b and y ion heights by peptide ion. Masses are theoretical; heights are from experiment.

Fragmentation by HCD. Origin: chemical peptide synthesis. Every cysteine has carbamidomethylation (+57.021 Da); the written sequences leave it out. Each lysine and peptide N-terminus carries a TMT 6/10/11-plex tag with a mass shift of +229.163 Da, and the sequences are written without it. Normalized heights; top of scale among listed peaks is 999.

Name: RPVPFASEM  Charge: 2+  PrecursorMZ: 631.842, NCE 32
150.06	170	y1
279.10	40	y2
340.23	110	b4^2+
366.13	40	y3
386.27	120	b1
413.76	180	b5^2+
449.28	350	b6^2+
492.80	400	b7^2+
557.32	999	b8^2+
582.39	200	b3
681.29	160	y6
826.51	180	b5
877.41	40	y8
897.55	300	b6
984.58	200	b7
1113.63	110	b8

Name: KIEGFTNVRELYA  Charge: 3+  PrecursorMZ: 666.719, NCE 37
253.12	310	y2
294.22	500	b1^2+
350.76	190	b2^2+
415.28	579	b3^2+
443.79	240	b4^2+
517.33	350	b5^2+
567.85	290	b6^2+
587.43	170	b1
624.87	999	b7^2+
651.35	90	y5
674.41	370	b8^2+
750.41	60	y6
829.55	70	b3
864.46	190	y7
965.51	140	y8
1169.59	250	y10
1298.64	120	y11
1411.72	100	y12

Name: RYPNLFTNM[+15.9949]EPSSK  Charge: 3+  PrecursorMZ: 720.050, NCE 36
323.70	10	b3^2+
324.20	160	y4^2+
376.28	130	y1
380.72	70	b4^2+
386.27	50	b1
437.26	80	b5^2+
463.31	160	y2
510.80	130	b6^2+
549.33	40	b2
550.34	240	y3
561.32	130	b7^2+
618.34	360	b8^2+
646.39	100	b3
647.39	999	y4
691.86	80	b9^2+
756.38	90	b10^2+
756.88	60	y11^2+
760.43	50	b4
776.44	130	y5
873.51	60	b5
923.47	20	y6
1020.58	60	b6
1037.51	20	y7
1121.63	40	b7
1235.67	70	b8
1285.63	20	y9
1511.75	10	b10
1512.76	10	y11

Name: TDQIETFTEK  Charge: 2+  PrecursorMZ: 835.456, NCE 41
331.22	170	b1
376.28	400	y1
446.24	999	b2
505.32	160	y2
574.30	559	b3
606.37	180	y3
687.39	180	b4
753.43	100	y4
816.43	250	b5
854.48	120	y5
917.48	100	b6
983.52	80	y6
1064.55	30	b7
1096.61	20	y7
1165.59	20	b8
1224.67	10	y8
1294.64	20	b9
1339.69	10	y9

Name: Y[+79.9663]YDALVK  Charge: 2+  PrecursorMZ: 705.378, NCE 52
376.28	460	y1
473.20	549	b1
475.34	190	y2
588.43	30	y3
636.26	100	b2
659.47	40	y4
751.29	999	b3
822.33	190	b4
935.41	30	b5

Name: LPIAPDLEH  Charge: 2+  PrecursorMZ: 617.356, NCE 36
156.08	999	y1
285.12	130	y2
343.25	659	b1
398.20	70	y3
440.31	80	b2
513.23	20	y4
553.39	330	b3
610.28	170	y5
624.43	639	b4
681.32	60	y6
836.51	539	b6
891.46	80	y8
949.59	100	b7
1078.63	170	b8

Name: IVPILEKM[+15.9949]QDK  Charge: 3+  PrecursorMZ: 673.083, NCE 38
343.25	999	b1
376.28	619	y1
442.32	949	b2
491.30	100	y2
539.38	20	b3
562.33	40	y5^2+
619.36	130	y3
626.43	110	b7^2+
683.39	30	y7^2+
763.97	20	b9^2+
765.54	60	b5
766.40	20	y4
788.46	210	y9^2+
821.49	70	b10^2+
838.00	60	y10^2+
894.59	90	b6

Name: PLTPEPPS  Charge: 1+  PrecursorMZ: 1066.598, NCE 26
300.16	120	y3
440.31	160	b2
526.25	40	y5
541.35	829	b3
627.30	30	y6
767.45	999	b5
864.50	60	b6

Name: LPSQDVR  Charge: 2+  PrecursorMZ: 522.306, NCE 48
175.12	470	y1
274.19	999	y2
343.25	330	b1
389.21	10	y3
440.31	10	b2
527.34	40	b3
604.30	10	y5
655.40	10	b4
701.36	60	y6
770.42	40	b5

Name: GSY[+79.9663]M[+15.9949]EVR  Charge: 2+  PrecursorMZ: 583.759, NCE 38
175.12	999	y1
274.19	559	y2
287.19	80	b1
374.22	70	b2
403.23	60	y3
617.25	170	b3
764.29	70	b4
893.33	130	b5
992.40	60	b6

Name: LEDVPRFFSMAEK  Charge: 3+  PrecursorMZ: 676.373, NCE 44
343.25	200	b1
376.28	410	y1
470.28	80	b6^2+
472.30	200	b2
505.32	180	y2
543.81	10	b7^2+
576.36	250	y3
587.32	999	b3
622.84	10	y8^2+
660.86	20	b9^2+
671.36	100	y9^2+
686.39	360	b4
707.40	120	y4
720.90	260	y10^2+
726.38	30	b10^2+
761.90	20	b11^2+
778.41	30	y11^2+
783.45	20	b5
794.43	150	y5
826.42	10	b12^2+
842.93	30	y12^2+
941.50	80	y6
1088.56	50	y7

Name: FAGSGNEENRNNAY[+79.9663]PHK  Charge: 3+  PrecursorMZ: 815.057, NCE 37
257.17	30	y2^2+
305.70	110	y3^2+
376.28	749	y1
377.24	430	b1
448.28	230	b2
505.30	100	b3
513.33	190	y2
592.33	100	b4
610.39	999	y3
646.32	190	b10^2+
649.35	70	b5
654.82	150	y8^2+
703.34	230	b11^2+
711.85	270	y9^2+
760.36	290	b12^2+
763.39	140	b6
795.88	210	b13^2+
853.42	70	y4
892.44	160	b7
917.39	190	b14^2+
924.45	110	y5
926.42	50	y13^2+
1021.48	280	b8
1033.97	100	y16^2+
1034.45	190	b16^2+
1038.50	80	y6
1135.52	300	b9
1152.54	80	y7